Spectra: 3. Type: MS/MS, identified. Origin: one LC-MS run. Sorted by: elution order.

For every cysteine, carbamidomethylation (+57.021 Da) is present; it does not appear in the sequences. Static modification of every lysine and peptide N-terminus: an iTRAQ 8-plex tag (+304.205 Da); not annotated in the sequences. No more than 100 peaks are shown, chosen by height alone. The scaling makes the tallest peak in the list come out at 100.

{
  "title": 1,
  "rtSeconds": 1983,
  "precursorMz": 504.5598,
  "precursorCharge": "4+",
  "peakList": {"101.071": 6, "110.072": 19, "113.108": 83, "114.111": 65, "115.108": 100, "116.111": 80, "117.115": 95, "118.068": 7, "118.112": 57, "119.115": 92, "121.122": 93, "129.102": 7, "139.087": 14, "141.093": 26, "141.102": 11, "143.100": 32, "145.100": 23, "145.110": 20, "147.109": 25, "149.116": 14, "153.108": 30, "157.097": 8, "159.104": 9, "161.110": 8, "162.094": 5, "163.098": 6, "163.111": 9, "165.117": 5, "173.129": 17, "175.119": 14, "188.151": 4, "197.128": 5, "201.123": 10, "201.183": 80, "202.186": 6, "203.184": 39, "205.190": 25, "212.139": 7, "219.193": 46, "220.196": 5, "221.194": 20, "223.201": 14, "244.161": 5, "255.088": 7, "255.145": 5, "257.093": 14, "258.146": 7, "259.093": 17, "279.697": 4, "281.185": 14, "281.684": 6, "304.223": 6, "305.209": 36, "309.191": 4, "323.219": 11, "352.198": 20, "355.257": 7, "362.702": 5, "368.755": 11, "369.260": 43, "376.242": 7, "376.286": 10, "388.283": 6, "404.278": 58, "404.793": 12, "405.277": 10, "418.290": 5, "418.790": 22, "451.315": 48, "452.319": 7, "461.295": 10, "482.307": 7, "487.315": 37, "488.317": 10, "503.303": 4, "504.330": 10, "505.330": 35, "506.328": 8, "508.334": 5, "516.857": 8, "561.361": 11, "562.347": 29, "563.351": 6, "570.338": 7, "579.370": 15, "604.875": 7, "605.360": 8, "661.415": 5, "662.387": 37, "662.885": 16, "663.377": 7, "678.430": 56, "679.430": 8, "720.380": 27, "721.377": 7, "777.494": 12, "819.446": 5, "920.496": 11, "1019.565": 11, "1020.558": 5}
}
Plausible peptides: {"VTVGKDDIQK": "secure, 99%"}
Interpreted peaks: imm(Q) at 101.07, reporter ion at 113.11, reporter ion at 114.11, reporter ion at 115.11, reporter ion at 116.11, reporter ion at 117.12, reporter ion at 118.11, reporter ion at 119.12, reporter ion at 121.12, whole tag at 305.21, a1+ at 376.29, b1+ at 404.28, b1+ isotope at 405.28, y1+ at 451.32, y1+ isotope at 452.32, b2-H2O+ at 487.32, b2-H2O+ isotope at 488.32, y2-H2O+ at 561.36, y2-NH3+ at 562.35, y2-NH3+ isotope at 563.35, y2+ at 579.37, b6++ at 604.88, b4+ at 661.42, b7++ at 662.39, b7++ isotope at 662.89

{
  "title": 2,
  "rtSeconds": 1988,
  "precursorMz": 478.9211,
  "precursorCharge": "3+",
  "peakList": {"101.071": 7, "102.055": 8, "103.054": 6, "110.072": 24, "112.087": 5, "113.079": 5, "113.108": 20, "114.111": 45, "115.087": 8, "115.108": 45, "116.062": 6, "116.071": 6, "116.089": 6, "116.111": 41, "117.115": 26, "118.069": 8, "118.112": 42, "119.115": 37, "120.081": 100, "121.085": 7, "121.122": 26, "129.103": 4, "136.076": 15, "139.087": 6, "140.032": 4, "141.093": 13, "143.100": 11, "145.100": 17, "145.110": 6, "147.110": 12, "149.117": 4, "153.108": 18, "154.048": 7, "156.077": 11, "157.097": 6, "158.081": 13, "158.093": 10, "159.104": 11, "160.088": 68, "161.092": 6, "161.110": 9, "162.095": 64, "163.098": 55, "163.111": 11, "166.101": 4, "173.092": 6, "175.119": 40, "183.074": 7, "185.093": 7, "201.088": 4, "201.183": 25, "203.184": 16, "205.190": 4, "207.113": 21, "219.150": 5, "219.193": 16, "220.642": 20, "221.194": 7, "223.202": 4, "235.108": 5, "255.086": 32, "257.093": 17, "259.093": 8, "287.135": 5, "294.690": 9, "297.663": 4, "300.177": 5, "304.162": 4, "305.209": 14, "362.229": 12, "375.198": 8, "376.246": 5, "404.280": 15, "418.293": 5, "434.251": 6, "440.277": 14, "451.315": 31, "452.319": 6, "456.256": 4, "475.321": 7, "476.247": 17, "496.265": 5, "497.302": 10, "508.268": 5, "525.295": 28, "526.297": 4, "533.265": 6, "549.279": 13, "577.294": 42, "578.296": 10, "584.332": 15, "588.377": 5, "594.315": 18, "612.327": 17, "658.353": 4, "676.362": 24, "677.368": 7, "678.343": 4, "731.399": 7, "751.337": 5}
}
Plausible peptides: {"GYSFVTTAER": "secure, 99%"}
Interpreted peaks: imm(E) at 102.06, imm(R-NH3) at 112.09, reporter ion at 113.11, reporter ion at 114.11, reporter ion at 115.11, reporter ion at 116.11, reporter ion at 117.12, reporter ion at 118.11, reporter ion at 119.12, reporter ion at 121.12, imm(Y) at 136.08, y1-NH3+ at 158.09, y1+ at 175.12, y2-NH3+ at 287.14, y2+ at 304.16, b1+ at 362.23, y3+ at 375.20, y4+ at 476.25, a2+ at 497.30, b2+ at 525.30, b2+ isotope at 526.30, y5+ at 577.29, y5+ isotope at 578.30, a3+ at 584.33, b3-H2O+ at 594.32, b3+ at 612.33, y6-H2O+ at 658.35, y6+ at 676.36, y6+ isotope at 677.37

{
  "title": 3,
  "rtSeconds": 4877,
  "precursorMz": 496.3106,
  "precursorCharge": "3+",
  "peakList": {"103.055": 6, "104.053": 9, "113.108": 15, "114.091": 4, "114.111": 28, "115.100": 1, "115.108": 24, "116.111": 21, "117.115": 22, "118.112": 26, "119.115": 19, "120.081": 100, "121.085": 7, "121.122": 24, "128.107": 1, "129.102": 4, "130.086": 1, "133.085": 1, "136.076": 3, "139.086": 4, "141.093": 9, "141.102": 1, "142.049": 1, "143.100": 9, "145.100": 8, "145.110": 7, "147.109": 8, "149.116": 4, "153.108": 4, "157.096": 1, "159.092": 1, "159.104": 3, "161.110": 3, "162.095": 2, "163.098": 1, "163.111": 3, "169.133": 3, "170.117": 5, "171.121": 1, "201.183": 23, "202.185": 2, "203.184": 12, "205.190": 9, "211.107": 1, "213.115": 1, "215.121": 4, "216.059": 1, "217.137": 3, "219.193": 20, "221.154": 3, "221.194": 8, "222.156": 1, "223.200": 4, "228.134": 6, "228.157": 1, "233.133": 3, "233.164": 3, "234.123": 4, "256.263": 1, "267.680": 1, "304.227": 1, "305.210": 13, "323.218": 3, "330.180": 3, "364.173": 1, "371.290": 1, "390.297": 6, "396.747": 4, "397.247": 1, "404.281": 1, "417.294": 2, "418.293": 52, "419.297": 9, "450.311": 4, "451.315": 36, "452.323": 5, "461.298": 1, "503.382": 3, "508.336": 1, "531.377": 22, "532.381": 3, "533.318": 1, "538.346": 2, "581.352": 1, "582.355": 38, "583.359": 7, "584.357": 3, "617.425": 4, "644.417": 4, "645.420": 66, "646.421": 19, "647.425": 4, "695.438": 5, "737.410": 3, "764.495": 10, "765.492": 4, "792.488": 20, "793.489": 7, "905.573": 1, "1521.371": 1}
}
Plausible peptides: {"LLNFLMK": "secure, 99%"}
Interpreted peaks: imm(M) at 104.05, reporter ion at 113.11, reporter ion at 114.11, reporter ion at 115.11, reporter ion at 116.11, reporter ion at 117.12, reporter ion at 118.11, reporter ion at 119.12, reporter ion at 121.12, int. LN at 228.13, whole tag at 305.21, a1+ at 390.30, b1+ at 418.29, b1+ isotope at 419.30, y1+ at 451.32, y1+ isotope at 452.32, a2+ at 503.38, b2+ at 531.38, b2+ isotope at 532.38, y2+ at 582.36, y2+ isotope at 583.36, y2+ 2nd isotope at 584.36, a3+ at 617.43, b3+ at 645.42, b3+ isotope at 646.42, b3+ 2nd isotope at 647.43, y3+ at 695.44, a4+ at 764.50, a4+ isotope at 765.49, b4+ at 792.49, b4+ isotope at 793.49, b5+ at 905.57

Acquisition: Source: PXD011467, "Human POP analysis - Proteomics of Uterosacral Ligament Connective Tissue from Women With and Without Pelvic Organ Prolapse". Taxon: Homo sapiens. Recorded for this sample: material: uterosacral ligament connective tissue. Proteins were subjected to digestion with trypsin. These spectra were measured on Q Exactive.